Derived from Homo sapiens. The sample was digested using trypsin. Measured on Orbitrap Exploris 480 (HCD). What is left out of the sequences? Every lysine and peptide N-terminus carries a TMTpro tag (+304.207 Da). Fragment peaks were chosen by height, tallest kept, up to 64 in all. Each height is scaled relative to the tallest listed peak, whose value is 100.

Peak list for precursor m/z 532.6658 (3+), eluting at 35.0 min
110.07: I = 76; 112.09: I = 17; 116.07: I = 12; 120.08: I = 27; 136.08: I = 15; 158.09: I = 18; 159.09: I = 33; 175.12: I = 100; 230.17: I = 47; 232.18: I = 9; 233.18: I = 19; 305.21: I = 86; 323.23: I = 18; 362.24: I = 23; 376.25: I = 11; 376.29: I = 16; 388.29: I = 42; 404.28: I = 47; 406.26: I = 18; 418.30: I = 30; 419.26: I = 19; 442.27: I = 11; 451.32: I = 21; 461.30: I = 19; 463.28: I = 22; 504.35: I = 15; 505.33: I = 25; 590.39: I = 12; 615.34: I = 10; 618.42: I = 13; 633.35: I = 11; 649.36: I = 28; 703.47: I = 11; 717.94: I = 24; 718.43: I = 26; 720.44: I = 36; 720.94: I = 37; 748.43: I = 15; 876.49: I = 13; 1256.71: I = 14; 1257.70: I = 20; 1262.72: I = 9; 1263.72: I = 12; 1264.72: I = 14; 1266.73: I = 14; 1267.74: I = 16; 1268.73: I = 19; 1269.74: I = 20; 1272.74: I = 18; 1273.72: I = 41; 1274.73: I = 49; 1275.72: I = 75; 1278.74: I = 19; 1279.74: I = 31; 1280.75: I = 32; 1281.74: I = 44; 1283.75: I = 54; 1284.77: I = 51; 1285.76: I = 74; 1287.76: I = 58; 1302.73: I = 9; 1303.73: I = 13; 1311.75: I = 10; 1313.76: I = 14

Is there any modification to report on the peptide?
No modifications to list.

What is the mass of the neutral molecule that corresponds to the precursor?
Neutral mass = 3 × (m/z − 1.00728) = 1594.976 Da.

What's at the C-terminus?
Residue: arginine (R).

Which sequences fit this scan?
  GTWVQLKR, 99%

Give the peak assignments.
175.12 y1 +R, 362.24 b1 +G, 463.28 b2 +T, 649.36 b3 +W, 748.43 b4 +V, 876.49 b5 +Q, 158.09 y1-NH3, 590.39 y2-NH3, 703.47 y3-NH3, 112.09 immonium R-NH3, 159.09 immonium W, 305.21 tag ion

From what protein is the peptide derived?
Large ribosomal subunit protein eL21 (RPL21, P46778), residues 123 to 130.